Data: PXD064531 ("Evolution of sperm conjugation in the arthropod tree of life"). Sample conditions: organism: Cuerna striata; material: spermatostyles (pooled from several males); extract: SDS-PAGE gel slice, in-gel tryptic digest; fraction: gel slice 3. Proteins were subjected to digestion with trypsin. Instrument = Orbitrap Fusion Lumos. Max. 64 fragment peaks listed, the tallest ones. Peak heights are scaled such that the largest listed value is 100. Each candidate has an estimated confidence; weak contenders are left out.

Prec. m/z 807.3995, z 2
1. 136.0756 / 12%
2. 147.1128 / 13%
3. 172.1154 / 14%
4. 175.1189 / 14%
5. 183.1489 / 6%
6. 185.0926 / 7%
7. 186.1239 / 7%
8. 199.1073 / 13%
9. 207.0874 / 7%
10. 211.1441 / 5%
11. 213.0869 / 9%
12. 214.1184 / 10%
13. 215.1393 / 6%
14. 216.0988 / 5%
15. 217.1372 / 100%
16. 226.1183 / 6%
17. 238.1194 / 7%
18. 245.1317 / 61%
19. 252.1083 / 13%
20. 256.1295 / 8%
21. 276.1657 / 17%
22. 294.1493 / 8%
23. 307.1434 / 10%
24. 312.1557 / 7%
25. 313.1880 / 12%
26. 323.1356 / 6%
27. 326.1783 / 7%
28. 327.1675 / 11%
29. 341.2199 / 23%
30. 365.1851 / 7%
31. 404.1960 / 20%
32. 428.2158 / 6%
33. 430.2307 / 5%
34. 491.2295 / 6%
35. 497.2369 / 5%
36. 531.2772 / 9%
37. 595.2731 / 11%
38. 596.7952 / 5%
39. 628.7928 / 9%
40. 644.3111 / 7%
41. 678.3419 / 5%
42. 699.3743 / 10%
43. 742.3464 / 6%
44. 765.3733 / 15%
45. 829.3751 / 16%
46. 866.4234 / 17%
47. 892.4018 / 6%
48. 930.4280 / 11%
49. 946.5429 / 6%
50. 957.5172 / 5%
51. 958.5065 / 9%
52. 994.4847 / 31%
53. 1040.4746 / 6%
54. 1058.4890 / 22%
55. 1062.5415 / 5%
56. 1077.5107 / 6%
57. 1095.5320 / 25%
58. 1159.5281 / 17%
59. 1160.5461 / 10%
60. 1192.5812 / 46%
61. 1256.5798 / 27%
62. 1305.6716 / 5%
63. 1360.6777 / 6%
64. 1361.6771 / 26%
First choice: MILPTGATSFTEAM(ox)K [firm, 99%]
Modified residues: oxidation on M14
Molecular formula: C70H116N16O23S2
Monoisotopic mass: 1612.7841 Da
Intensity explained: 60%
From protein: Enolase (g.32430, A0A1B6FWI2)
Neutral mass: 1612.784 Da
Order taken from the database: M1-I2, G6-A7, T11-E12
Annotation:
1. 136.0756 / 12% "?"
2. 147.1128 / 13% "y1"
3. 172.1154 / 14% "?"
4. 175.1189 / 14% "?"
5. 183.1489 / 6% "?"
6. 185.0926 / 7% "?"
7. 186.1239 / 7% "?"
8. 199.1073 / 13% "?"
9. 207.0874 / 7% "?"
10. 211.1441 / 5% "?"
11. 213.0869 / 9% "?"
12. 214.1184 / 10% "?"
13. 215.1393 / 6% "?"
14. 216.0988 / 5% "?"
15. 217.1372 / 100% "a2"
16. 226.1183 / 6% "?"
17. 238.1194 / 7% "internal PTG-18"
18. 245.1317 / 61% "b2"
19. 252.1083 / 13% "?"
20. 256.1295 / 8% "internal PTG"
21. 276.1657 / 17% "?"
22. 294.1493 / 8% "y2"
23. 307.1434 / 10% "?"
24. 312.1557 / 7% "?"
25. 313.1880 / 12% "?"
26. 323.1356 / 6% "?"
27. 326.1783 / 7% "?"
28. 327.1675 / 11% "internal PTGA"
29. 341.2199 / 23% "?"
30. 365.1851 / 7% "y3"
31. 404.1960 / 20% "?"
32. 428.2158 / 6% "internal PTGAT"
33. 430.2307 / 5% "y4-64"
34. 491.2295 / 6% "?"
35. 497.2369 / 5% "?"
36. 531.2772 / 9% "y5-64"
37. 595.2731 / 11% "y5"
38. 596.7952 / 5% "y12-64^2"
39. 628.7928 / 9% "y12^2"
40. 644.3111 / 7% "?"
41. 678.3419 / 5% "y6-64"
42. 699.3743 / 10% "?"
43. 742.3464 / 6% "y6"
44. 765.3733 / 15% "y7-64"
45. 829.3751 / 16% "y7"
46. 866.4234 / 17% "y8-64"
47. 892.4018 / 6% "?"
48. 930.4280 / 11% "y8"
49. 946.5429 / 6% "?"
50. 957.5172 / 5% "?"
51. 958.5065 / 9% "?"
52. 994.4847 / 31% "y10-64"
53. 1040.4746 / 6% "y10-18"
54. 1058.4890 / 22% "y10"
55. 1062.5415 / 5% "?"
56. 1077.5107 / 6% "?"
57. 1095.5320 / 25% "y11-64"
58. 1159.5281 / 17% "y11"
59. 1160.5461 / 10% "?"
60. 1192.5812 / 46% "y12-64"
61. 1256.5798 / 27% "y12"
62. 1305.6716 / 5% "y13-64"
63. 1360.6777 / 6% "?"
64. 1361.6771 / 26% "?"